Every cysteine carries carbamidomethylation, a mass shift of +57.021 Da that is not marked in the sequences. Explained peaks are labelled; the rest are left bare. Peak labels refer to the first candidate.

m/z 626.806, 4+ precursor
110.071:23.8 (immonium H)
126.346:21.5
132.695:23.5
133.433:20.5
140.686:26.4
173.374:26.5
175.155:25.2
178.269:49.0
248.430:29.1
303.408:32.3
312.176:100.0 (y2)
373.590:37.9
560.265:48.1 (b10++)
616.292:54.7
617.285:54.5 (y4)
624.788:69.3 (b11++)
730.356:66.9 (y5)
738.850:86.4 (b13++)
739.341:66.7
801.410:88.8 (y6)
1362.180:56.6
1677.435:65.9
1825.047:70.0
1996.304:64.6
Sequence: HTAPHVTLM(ox)DEIDVQALW(kyn)DHR, probability 0.40

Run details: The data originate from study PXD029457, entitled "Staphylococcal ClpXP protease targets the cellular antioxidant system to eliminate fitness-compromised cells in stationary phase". Taxonomy: Staphylococcus aureus. Digestion enzyme: trypsin. Source instrument: Orbitrap Fusion Lumos.